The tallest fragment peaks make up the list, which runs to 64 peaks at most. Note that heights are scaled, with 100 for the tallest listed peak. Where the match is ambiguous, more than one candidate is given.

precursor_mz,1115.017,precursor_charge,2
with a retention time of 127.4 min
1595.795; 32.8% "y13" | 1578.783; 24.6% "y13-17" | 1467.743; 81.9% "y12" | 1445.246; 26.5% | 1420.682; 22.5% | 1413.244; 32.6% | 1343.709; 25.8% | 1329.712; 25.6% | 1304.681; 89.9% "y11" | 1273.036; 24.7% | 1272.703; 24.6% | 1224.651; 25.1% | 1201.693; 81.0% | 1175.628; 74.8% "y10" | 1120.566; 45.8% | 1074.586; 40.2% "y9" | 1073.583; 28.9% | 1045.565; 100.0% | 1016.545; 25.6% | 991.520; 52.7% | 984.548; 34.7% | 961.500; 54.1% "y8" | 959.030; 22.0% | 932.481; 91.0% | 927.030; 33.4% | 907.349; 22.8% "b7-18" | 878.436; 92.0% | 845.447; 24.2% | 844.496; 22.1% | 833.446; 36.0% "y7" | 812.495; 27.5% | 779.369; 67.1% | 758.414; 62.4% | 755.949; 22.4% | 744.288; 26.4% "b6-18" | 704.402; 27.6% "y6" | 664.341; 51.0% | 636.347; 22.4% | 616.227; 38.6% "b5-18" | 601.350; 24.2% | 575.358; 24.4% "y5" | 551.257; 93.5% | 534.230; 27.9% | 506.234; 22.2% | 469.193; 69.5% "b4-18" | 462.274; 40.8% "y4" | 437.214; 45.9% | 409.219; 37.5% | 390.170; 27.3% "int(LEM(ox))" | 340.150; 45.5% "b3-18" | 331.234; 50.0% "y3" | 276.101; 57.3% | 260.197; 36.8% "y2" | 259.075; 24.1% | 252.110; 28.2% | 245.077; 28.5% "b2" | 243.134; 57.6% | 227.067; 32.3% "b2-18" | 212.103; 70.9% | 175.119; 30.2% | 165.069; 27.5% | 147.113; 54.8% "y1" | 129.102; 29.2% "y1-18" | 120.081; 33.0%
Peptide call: (ac)-SDLEM(ox)QYETLQEELMALK
Confidence: 35%

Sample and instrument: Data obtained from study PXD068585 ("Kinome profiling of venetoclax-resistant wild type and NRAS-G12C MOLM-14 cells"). The sample derives from Homo sapiens. Conditions of this sample: strain: MOLM-14; material: cells; genotype: NRAS G12C; extract: multiplexed kinase inhibitor bead enrichment. The protein sample was treated with trypsin for digestion. MS2 spectra: HCD, acquired on Q Exactive HF.